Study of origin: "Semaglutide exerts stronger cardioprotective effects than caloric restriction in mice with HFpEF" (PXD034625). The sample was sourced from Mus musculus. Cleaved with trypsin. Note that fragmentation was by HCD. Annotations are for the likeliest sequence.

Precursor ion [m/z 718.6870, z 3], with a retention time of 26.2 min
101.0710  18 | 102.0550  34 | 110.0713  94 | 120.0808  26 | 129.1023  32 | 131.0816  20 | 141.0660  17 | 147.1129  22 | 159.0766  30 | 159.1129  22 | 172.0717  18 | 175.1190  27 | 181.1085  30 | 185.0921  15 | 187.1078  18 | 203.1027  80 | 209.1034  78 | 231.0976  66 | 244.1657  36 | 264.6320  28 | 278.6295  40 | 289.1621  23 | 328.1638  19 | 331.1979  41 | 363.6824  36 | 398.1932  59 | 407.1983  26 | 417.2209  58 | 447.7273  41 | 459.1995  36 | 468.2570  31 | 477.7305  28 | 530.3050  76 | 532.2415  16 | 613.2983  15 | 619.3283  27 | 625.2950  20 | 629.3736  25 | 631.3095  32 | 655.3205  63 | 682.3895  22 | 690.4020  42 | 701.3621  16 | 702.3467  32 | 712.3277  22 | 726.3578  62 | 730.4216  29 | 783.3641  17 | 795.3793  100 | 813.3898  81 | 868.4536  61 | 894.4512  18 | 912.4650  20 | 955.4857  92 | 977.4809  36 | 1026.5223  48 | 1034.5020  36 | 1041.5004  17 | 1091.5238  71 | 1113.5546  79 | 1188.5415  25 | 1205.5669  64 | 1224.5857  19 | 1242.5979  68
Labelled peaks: 147.1129 y1 | 244.1657 y2 | 331.1979 y3 | 468.2570 y4 | 682.3895 y6 | 868.4536 y8 | 955.4857 y9 | 1026.5223 y10 | 1113.5546 y11 | 1242.5979 y12 | 209.1034 b2 | 278.6295 b5 2+ | 655.3205 b6 | 328.1638 b6 2+ | 726.3578 b7 | 363.6824 b7 2+ | 813.3898 b8 | 407.1983 b8 2+ | 912.4650 b9 | 1041.5004 b10 | 129.1023 y1-H2O | 1224.5857 y12-H2O | 795.3793 b8-H2O | 398.1932 b8-H2O 2+ | 894.4512 b9-H2O | 447.7273 b9-H2O 2+ | 181.1085 a2 | 131.0816 int. AS-CO | 141.0660 int. AS-H2O | 159.0766 int. AS | 159.1129 int. SV-CO | 185.0921 int. SP | 187.1078 int. SV | 203.1027 int. ET-CO | 231.0976 int. ET | 102.0550 imm E | 110.0713 imm H | 120.0808 imm F
Peptide candidates:
- HAFSP(+15.99)VASVESASGETLHSPK 30%
- H(+15.99)AFSPVASVESASGETLHSPK 10%
Positional isomers that this scan does not fully resolve.
Neutral mass: 2153.039 Da